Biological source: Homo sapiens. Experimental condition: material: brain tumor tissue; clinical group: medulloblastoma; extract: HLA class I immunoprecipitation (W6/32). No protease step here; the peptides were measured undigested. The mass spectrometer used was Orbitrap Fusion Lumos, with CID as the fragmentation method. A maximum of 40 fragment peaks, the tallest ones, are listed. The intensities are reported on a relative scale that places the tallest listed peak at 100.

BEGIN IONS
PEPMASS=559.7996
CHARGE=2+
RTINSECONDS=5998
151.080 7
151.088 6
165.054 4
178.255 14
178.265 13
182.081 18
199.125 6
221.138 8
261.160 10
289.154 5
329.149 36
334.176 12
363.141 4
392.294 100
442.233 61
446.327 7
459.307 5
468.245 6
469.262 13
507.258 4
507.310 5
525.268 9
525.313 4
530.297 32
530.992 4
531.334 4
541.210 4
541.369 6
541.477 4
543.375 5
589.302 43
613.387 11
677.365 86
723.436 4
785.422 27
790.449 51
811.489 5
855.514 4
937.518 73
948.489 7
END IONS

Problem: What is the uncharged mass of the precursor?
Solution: Using (m/z − 1.00728) × 2, the mass is 1117.585 Da.

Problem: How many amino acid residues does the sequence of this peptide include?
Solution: Number of residues: 9.

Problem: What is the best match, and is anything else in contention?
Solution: AVYPVFLFY
Certainty: 0.99

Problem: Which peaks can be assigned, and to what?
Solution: y1 at 182.08; int FL at 261.16; y2 at 329.15; b3 at 334.18; y3 at 442.23; int YPVF at 507.26; b5 at 530.30; y4 at 589.30; b6 at 677.37; y6 at 785.42; b7 at 790.45; b8 at 937.52; y7 at 948.49

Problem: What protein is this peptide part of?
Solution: Protein YIPF6 (YIPF6, Q96EC8), residues 215 to 223.